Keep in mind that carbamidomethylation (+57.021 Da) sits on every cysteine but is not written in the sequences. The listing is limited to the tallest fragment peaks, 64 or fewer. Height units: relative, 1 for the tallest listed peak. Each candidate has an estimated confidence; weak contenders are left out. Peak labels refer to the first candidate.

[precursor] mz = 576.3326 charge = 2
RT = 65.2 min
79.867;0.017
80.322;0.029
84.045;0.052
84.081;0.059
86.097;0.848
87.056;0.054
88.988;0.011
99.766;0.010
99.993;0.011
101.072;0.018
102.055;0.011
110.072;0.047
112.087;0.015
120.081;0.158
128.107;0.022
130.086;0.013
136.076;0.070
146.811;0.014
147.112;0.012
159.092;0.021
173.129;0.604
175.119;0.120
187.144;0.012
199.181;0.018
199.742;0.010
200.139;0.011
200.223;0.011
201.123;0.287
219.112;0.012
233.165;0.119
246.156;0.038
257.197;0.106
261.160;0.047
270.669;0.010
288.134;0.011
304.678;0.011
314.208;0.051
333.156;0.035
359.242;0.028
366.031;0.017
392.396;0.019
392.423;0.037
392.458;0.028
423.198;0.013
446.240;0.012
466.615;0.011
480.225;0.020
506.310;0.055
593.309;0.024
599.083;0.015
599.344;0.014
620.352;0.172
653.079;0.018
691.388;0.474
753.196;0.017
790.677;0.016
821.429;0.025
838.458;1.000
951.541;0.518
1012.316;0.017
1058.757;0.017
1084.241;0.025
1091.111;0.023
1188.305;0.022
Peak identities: [(175.119, "y1 +R"), (246.156, "y2 +A"), (359.242, "y3 +I"), (506.310, "y4 +F"), (620.352, "y5 +N"), (691.388, "y6 +A"), (838.458, "y7 +F"), (951.541, "y8 +I"), (201.123, "b2 +SI"), (314.208, "b3 +I"), (821.429, "y7-NH3"), (173.129, "a2"), (219.112, "internal FA"), (233.165, "internal IF-CO"), (261.160, "internal IF"), (333.156, "internal FAN"), (446.240, "internal IFAN"), (480.225, "internal FANF"), (86.097, "imm L/I"), (87.056, "imm N"), (112.087, "imm R-NH3"), (120.081, "imm F")]
Possible peptides:
1) SIIFANFIAR - very strong
Elemental formula: C55H86N14O13 | Calculated mass: 1150.6499 Da | Explained intensity: 83% | Protein match: Ras-related GTP binding rag A,B/gtr1 (G4V5J2) | Protein positions: 20-29 | Organism: Schistosoma mansoni | Neutral mass: 1150.651 Da

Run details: The specimen is from Schistosoma mansoni. Sample details: material: esophageal fragment; time: adult, 45 days after mouse infection. The peptides result from digestion with trypsin.